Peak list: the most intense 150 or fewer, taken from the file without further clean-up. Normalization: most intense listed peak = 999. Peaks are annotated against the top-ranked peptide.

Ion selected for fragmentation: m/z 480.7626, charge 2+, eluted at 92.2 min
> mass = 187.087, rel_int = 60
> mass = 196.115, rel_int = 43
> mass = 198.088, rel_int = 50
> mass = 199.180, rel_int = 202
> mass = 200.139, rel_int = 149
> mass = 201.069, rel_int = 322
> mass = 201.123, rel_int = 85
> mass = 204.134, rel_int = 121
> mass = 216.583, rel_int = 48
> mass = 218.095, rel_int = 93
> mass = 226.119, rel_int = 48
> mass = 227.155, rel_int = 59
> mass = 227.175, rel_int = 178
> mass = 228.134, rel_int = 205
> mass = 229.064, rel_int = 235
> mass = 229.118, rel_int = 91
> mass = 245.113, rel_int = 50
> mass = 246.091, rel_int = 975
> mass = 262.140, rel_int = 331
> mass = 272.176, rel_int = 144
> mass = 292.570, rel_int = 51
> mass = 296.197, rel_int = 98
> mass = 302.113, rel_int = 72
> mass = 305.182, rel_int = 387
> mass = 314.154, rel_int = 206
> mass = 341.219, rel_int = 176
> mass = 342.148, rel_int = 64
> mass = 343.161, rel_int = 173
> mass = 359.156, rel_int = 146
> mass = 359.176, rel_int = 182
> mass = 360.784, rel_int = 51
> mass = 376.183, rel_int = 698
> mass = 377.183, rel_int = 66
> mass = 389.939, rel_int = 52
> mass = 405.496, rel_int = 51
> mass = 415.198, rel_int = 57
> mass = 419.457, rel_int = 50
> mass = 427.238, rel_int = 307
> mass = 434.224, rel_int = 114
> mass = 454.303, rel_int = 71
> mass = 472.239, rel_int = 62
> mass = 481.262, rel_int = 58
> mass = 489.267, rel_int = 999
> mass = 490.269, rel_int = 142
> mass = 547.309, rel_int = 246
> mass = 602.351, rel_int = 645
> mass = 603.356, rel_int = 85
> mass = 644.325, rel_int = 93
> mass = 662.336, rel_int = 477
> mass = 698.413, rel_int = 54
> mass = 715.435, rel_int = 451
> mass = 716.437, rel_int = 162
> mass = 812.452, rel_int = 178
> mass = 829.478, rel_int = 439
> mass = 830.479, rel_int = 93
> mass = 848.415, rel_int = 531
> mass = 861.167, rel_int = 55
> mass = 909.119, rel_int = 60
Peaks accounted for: {"262.140": "y2 +DK", "376.183": "y3 +N", "489.267": "y4 +I", "602.351": "y5 +I", "715.435": "y6 +L", "829.478": "y7 +N", "246.091": "b2 +MN", "359.176": "b3 +L", "245.113": "y2-NH3", "359.156": "y3-NH3", "472.239": "y4-NH3", "698.413": "y6-NH3", "812.452": "y7-NH3", "229.064": "b2-NH3", "342.148": "b3-NH3", "218.095": "a2", "199.180": "int. LI-CO", "200.139": "int. NL-CO", "227.175": "int. LI", "228.134": "int. NL", "341.219": "int. NLI", "343.161": "int. IND", "454.303": "int. NLII", "377.183": "y3 M+1", "490.269": "y4 M+1", "603.356": "y5 M+1", "716.437": "y6 M+1", "830.479": "y7 M+1"}
Possible peptides: {"MNLIINDK": "99%"}
Cleavages seen: 6 of 7
Protein match: Chlorosome protein I (csmI, O68988)
Residues: 1-8
Taxon: Chlorobaculum tepidum
Neutral mass: 959.511 Da
Order not fixed by the main ion series: D7-K8
Looks chimeric with: IWDLETGK, 2+, precursor 481.25. Ions: y2 204.134, y3 305.182, b3 415.198, y4 434.224, y5 547.309, y6 662.336, y7 848.415

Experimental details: Species: Chlorobaculum tepidum TLS. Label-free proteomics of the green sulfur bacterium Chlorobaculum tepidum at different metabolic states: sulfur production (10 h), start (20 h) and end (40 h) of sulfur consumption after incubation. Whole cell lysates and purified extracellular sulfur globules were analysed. Experimental condition: material: whole cell lysate; time: 40 hours post incubation. The protease used was trypsin. The spectra were recorded with HCD fragmentation.